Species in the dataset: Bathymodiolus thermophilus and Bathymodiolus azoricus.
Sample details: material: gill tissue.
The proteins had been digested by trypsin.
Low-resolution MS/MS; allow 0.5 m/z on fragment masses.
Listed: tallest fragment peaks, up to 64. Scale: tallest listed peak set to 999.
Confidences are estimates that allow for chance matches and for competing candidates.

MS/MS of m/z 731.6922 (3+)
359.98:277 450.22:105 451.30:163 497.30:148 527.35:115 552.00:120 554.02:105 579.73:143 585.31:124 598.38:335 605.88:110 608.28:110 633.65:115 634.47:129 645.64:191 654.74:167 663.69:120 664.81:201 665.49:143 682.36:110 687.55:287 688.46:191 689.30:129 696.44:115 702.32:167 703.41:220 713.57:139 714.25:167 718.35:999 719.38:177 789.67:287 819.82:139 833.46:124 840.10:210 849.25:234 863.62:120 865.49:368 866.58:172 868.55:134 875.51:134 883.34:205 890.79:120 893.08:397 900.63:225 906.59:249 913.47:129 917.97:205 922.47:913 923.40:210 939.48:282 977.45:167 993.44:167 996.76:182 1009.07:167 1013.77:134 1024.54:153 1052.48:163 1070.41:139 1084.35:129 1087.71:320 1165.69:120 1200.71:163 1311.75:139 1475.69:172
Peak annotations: {"718.35": "y6", "865.49": "y7 +F", "922.47": "y8 +G", "993.44": "y9 +A", "497.30": "y9^2", "554.02": "y10^2 +L", "1200.71": "b11", "664.81": "b13^2 +AG", "1475.69": "b14 +F", "893.08": "b17^2 +PLV", "913.47": "b8-H2O", "719.38": "y6+i", "866.58": "y7+i", "923.40": "y8+i"}
Peptide matches: {"GIQEQMEN[+0.9840]GVLAGFPLVDM[+15.9949]K": "85%"}
Mods: deamidation on N8 and oxidation on M19 | Chemical formula: C95H153N23O32S2 | Monoisotopic mass: 2192.0493 Da | Mass error: +2.5 ppm | Matched intensity: 34% | Neutral mass: 2192.055 Da